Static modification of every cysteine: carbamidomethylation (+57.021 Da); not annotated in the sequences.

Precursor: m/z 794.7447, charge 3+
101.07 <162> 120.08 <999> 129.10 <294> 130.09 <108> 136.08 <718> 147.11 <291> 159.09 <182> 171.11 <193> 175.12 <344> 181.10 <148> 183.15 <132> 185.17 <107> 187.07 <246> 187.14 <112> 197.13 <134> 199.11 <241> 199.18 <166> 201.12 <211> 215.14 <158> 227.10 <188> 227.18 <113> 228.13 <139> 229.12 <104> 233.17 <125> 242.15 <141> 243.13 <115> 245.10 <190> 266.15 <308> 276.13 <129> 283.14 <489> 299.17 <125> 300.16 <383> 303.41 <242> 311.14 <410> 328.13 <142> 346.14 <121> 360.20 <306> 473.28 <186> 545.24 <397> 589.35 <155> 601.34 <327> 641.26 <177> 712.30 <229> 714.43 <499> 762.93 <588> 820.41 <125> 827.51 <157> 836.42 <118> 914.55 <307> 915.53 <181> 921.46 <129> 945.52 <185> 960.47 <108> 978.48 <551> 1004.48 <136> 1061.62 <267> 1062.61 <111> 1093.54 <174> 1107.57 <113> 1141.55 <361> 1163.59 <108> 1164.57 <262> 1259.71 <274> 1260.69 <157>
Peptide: [-17.0265]-QTTPM[+15.9949]TAQPPAPTFSLLQIGQR
Confidence: very likely, 90%
PTMs: cyclisation to pyroglutamate on the N-terminus and oxidation on M5 | Elemental formula: C105H168N28O33S | Theoretical neutral mass: 2381.2049 Da | Matched intensity: 40% | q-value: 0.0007 | Protein's organism: Mus musculus | Observed mass: 2381.212 Da | Stretches of unproven order: Q1-Q8, P9-A11, P12-T13, G20-Q21
Annotation:
- 175.12: y1
- 360.20: y3
- 473.28: y4
- 601.34: y5
- 714.43: y6
- 827.51: y7
- 914.55: y8
- 1061.62: y9
- 1259.71: y11
- 762.93: y14²⁺
- 641.26: b6-H2O
- 712.30: b7-H2O
- 266.15: int. PPA
- 299.17: int. QIG
- 300.16: int. TTP
- 545.24: int. PM[+15.9949]TAQ
- 101.07: imm. Q
- 120.08: imm. F

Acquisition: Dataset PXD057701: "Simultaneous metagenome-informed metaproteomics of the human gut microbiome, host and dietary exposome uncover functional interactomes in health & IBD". Species in the dataset: Homo sapiens and Mus musculus. Enzyme: trypsin. Fragmentation was carried out by HCD.